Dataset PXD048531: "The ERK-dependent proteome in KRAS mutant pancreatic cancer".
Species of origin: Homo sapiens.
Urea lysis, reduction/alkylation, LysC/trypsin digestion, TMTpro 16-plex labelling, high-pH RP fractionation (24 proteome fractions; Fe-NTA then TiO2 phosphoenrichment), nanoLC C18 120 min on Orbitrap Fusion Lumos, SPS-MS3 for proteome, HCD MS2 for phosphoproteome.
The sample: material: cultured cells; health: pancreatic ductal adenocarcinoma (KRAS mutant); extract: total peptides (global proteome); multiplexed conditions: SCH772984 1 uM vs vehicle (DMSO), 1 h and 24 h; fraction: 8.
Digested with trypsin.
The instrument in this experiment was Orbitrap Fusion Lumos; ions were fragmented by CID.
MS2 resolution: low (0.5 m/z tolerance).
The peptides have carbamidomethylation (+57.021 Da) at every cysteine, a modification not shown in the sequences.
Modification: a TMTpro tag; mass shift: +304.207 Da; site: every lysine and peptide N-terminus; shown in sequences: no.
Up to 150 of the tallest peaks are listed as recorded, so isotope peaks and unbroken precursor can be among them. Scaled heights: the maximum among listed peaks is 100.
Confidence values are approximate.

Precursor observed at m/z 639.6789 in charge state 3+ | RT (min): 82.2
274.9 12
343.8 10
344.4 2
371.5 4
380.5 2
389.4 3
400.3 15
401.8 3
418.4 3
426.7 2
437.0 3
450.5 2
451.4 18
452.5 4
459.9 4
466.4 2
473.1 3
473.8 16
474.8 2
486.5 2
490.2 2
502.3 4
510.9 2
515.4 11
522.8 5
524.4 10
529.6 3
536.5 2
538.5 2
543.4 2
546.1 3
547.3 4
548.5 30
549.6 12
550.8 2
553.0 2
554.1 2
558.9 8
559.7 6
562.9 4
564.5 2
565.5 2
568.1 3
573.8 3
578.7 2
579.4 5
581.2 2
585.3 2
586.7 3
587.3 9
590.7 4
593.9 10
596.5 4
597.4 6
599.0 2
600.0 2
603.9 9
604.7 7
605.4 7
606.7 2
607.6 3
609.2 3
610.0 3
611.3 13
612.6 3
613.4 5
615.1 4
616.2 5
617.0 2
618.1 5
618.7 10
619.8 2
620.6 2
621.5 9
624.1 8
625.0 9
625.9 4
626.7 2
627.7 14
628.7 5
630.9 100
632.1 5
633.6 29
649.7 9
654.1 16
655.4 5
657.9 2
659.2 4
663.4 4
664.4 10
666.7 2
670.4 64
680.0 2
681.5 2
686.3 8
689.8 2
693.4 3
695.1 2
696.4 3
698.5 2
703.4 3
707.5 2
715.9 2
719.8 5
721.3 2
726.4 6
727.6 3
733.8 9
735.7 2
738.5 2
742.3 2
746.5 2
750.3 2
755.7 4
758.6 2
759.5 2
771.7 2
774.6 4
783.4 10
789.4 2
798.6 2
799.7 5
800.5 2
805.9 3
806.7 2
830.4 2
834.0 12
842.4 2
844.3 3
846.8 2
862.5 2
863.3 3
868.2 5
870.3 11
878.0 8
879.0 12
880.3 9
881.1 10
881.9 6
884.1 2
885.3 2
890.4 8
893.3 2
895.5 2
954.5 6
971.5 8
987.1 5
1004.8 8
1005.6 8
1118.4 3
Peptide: LMHLFTSGDCK
Chance of being right: 0.99
Modifications: only the fixed ones
Error: +0.2 ppm
Source protein: Gem-associated protein 6 (GEMIN6, Q8WXD5)
Taxon: Homo sapiens
Precursor neutral mass: 1916.015 Da
Peak identities:
451.4  y1
611.3  y2
726.4  y3
783.4  y4
870.3  y5
971.5  y6
1118.4  y7
686.3  b3
343.8  b3^2
400.3  b4^2
473.8  b5^2
524.4  b6^2
654.1  b9^2
733.8  b10^2
515.4  b6-H2O^2
558.9  b7-H2O^2
587.3  b8-H2O^2
633.6  prec-H2O^3
452.5  y1 isotope
727.6  y3 isotope